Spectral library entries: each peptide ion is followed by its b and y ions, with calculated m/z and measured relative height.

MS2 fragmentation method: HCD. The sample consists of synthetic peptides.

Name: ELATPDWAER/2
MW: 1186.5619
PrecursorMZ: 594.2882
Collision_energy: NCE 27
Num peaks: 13
175.119 3 y(1)
243.134 15 b(2)
304.162 1 y(2)
314.171 7 b(3)
375.199 4 y(3)
387.182 26 y(6)²⁺
415.219 5 b(4)
437.706 9 y(7)²⁺
561.278 13 y(4)
676.305 5 y(5)
773.358 100 y(6)
874.405 18 y(7)
945.442 34 y(8)

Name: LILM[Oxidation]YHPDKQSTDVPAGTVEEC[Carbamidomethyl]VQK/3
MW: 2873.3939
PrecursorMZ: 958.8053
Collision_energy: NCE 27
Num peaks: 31
227.175 11 b(2)
275.171 2 y(2)
340.259 5 b(3)
487.295 2 b(4)
534.270 2 y(4)
609.295 68 y(11)²⁺
650.358 2 b(5)
658.829 5 y(12)²⁺
663.313 7 y(5)
716.343 9 y(13)²⁺
722.369 2 b(12)²⁺
779.882 41 b(13)²⁺
787.417 11 b(6)
792.356 9 y(6)
829.416 55 b(14)²⁺
891.424 7 y(7)
913.461 5 b(16)²⁺
938.459 2 y(17)²⁺
992.472 7 y(8)
1042.030 2 b(19)²⁺
1044.499 9 y(19)²⁺
1049.493 18 y(9)
1113.029 2 y(20)²⁺
1120.530 9 y(10)
1194.560 5 y(21)²⁺
1217.583 100 y(11)
1268.078 5 y(22)²⁺
1316.651 7 y(12)
1431.678 7 y(13)
1558.757 5 b(13)
1657.825 16 b(14)

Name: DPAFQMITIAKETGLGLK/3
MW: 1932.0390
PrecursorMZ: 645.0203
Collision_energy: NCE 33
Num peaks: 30
147.113 20 y(1)
213.087 79 b(2)
260.197 6 y(2)
284.124 100 b(3)
317.218 17 y(3)
423.258 9 y(8)²⁺
430.302 4 y(4)
431.193 15 b(4)
458.777 10 y(9)²⁺
487.324 12 y(5)
515.319 8 y(10)²⁺
559.251 10 b(5)
565.843 25 y(11)²⁺
588.372 24 y(6)
622.385 25 y(12)²⁺
687.905 50 y(13)²⁺
690.292 10 b(6)
717.414 40 y(7)
751.934 40 y(14)²⁺
803.376 4 b(7)
825.468 57 y(15)²⁺
845.509 43 y(8)
860.987 37 y(16)²⁺
904.423 5 b(8)
909.513 1 y(17)²⁺
916.546 71 y(9)
1029.630 26 y(10)
1130.678 69 y(11)
1243.762 23 y(12)
1374.802 16 y(13)

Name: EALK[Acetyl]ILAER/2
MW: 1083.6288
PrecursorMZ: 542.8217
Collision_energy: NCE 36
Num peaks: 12
175.119 21 y(1)
201.087 19 b(2)
304.162 6 y(2)
314.171 3 b(3)
375.199 28 y(3)
386.240 6 y(6)²⁺
442.782 4 y(7)²⁺
484.277 5 b(4)
488.283 68 y(4)
601.367 100 y(5)
771.472 53 y(6)
884.556 23 y(7)

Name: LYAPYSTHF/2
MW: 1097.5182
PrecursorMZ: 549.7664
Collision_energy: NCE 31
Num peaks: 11
166.086 28 y(1)
277.155 100 b(2)
303.145 53 y(2)
348.192 10 b(3)
376.174 69 y(6)²⁺
404.193 11 y(3)
491.225 23 y(4)
654.288 30 y(5)
751.341 70 y(6)
822.378 69 y(7)
985.441 10 y(8)

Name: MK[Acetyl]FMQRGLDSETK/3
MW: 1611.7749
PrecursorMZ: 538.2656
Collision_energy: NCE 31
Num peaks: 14
147.113 9 y(1)
248.160 21 y(2)
302.153 19 b(2)
449.222 4 b(3)
453.238 1 y(8)²⁺
464.235 10 y(4)
517.267 4 y(9)²⁺
575.281 1 b(9)²⁺
579.262 1 y(5)
582.788 20 y(10)²⁺
656.322 100 y(11)²⁺
741.375 48 y(12)²⁺
749.368 3 y(7)
905.469 1 y(8)

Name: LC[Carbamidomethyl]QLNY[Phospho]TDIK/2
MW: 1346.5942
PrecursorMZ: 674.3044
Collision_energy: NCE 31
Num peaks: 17
147.113 36 y(1)
260.197 59 y(2)
274.122 79 b(2)
375.224 12 y(3)
402.181 52 b(3)
417.176 3 y(6)²⁺
476.271 26 y(4)
515.265 6 b(4)
537.747 3 y(8)²⁺
617.762 29 y(9)²⁺
719.301 28 y(5)
833.344 89 y(6)
872.337 2 b(6)
946.428 100 y(7)
1074.487 19 y(8)
1088.412 5 b(8)
1234.517 8 y(9)

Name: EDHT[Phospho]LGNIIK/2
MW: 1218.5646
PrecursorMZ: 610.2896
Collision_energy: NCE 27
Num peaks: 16
147.113 68 y(1)
260.197 41 y(2)
382.136 14 b(3)
487.324 9 y(4)
488.255 100 y(8)²⁺
537.237 18 b(9)²⁺
544.345 60 y(5)
545.768 32 y(9)²⁺
563.150 7 b(4)
657.429 29 y(6)
676.234 8 b(5)
838.443 7 y(7)
847.298 23 b(7)
960.382 35 b(8)
975.502 18 y(8)
1073.466 19 b(9)

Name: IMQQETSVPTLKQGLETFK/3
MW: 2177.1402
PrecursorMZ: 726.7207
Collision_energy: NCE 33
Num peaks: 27
147.113 13 y(1)
245.132 19 b(2)
294.181 17 y(2)
373.190 12 b(3)
395.229 11 y(3)
475.769 5 y(8)²⁺
501.249 2 b(4)
524.271 5 y(4)
532.311 2 y(9)²⁺
582.835 6 y(10)²⁺
631.361 100 y(11)²⁺
680.895 9 y(12)²⁺
694.377 30 y(6)
724.411 10 y(13)²⁺
774.935 21 y(14)²⁺
822.436 19 y(7)
839.457 19 y(15)²⁺
903.486 21 y(16)²⁺
950.531 29 y(8)
967.515 10 y(17)²⁺
1033.035 6 y(18)²⁺
1063.615 9 y(9)
1164.662 7 y(10)
1261.715 93 y(11)
1360.783 3 y(12)
1447.816 3 y(13)
1548.863 5 y(14)

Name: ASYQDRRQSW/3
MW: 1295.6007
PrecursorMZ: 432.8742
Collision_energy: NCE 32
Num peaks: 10
159.076 7 b(2)
205.097 5 y(1)
292.129 6 y(2)
366.699 32 y(5)²⁺
424.212 6 y(6)²⁺
488.241 16 y(7)²⁺
546.763 1 b(9)²⁺
569.773 64 y(8)²⁺
576.289 3 y(4)
613.289 100 y(9)²⁺

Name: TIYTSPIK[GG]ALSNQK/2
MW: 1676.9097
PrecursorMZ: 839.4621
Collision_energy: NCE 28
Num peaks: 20
147.113 6 y(1)
215.139 44 b(2)
275.171 4 y(2)
378.202 20 b(3)
389.214 7 y(3)
476.246 20 y(4)
479.250 9 b(4)
556.825 42 y(9)²⁺
566.282 5 b(5)
589.330 12 y(5)
600.341 25 y(10)²⁺
650.865 14 y(11)²⁺
660.367 21 y(6)
732.396 68 y(12)²⁺
902.505 19 y(7)
1015.589 6 y(8)
1112.642 100 y(9)
1199.674 51 y(10)
1300.722 33 y(11)
1463.785 25 y(12)

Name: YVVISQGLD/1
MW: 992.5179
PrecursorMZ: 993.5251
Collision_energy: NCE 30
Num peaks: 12
134.045 2 y(1)
247.129 6 y(2)
263.139 100 b(2)
304.150 6 y(3)
362.207 99 b(3)
432.209 12 y(4)
475.292 12 b(4)
519.241 13 y(5)
562.324 6 b(5)
632.325 4 y(6)
690.382 2 b(6)
747.404 13 b(7)

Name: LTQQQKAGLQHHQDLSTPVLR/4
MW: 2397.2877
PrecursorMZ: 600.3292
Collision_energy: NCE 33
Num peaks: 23
175.119 34 y(1)
215.139 28 b(2)
242.666 28 y(4)²⁺
288.203 7 y(2)
387.271 7 y(3)
484.324 100 y(4)
538.610 24 b(14)³⁺
583.320 66 y(10)²⁺
585.372 17 y(5)
599.315 17 b(5)
643.354 3 y(17)³⁺
651.849 14 y(11)²⁺
672.404 34 y(6)
685.868 7 b(12)²⁺
686.040 7 y(18)³⁺
728.726 7 y(19)³⁺
762.409 72 y(20)³⁺
785.488 21 y(7)
800.931 17 y(14)²⁺
807.411 28 b(14)²⁺
836.450 31 y(15)²⁺
900.515 45 y(8)
1028.573 24 y(9)

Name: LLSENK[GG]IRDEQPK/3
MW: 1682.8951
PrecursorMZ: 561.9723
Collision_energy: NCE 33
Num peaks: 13
147.113 3 y(1)
227.175 8 b(2)
244.166 23 y(2)
372.224 1 y(3)
443.243 1 y(7)²⁺
501.267 6 y(4)
564.312 2 y(8)²⁺
621.333 9 y(9)²⁺
685.855 7 y(10)²⁺
729.371 100 y(11)²⁺
772.395 2 y(6)
785.913 23 y(12)²⁺
885.479 2 y(7)